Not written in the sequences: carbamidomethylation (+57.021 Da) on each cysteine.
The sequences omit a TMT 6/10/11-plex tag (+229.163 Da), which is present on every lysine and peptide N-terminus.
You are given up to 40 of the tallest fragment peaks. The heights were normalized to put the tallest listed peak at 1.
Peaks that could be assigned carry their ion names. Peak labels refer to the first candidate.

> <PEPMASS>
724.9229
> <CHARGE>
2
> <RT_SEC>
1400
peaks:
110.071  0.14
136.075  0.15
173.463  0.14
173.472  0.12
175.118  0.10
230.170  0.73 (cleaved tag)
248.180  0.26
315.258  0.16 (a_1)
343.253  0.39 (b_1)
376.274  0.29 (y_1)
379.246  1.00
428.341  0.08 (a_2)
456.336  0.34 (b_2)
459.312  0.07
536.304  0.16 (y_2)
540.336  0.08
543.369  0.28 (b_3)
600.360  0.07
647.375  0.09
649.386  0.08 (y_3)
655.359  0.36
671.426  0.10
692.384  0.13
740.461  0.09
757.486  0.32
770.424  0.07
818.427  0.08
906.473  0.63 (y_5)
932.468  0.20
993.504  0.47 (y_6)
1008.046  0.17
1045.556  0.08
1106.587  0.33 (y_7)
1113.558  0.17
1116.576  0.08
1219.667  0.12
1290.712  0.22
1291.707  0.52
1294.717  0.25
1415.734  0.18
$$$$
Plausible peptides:
  LISPCLCK | 0.99
Mods: only the fixed ones
Chemical formula: C58[13C]8H115N13[15N]2O16S2
Calculated mass: 1447.8297 Da
Mass error: +1.1 ppm
Backbone bonds with an ion: 6 of 7
Protein match: RING-CH-type domain-containing protein (CTHT_0013900, G0S1K2)
Organism: Chaetomium thermophilum
Precursor neutral mass: 1447.831 Da

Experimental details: Taxon: Thermochaetoides thermophila. Protease for the digest: trypsin. Acquired on Q Exactive Plus with HCD.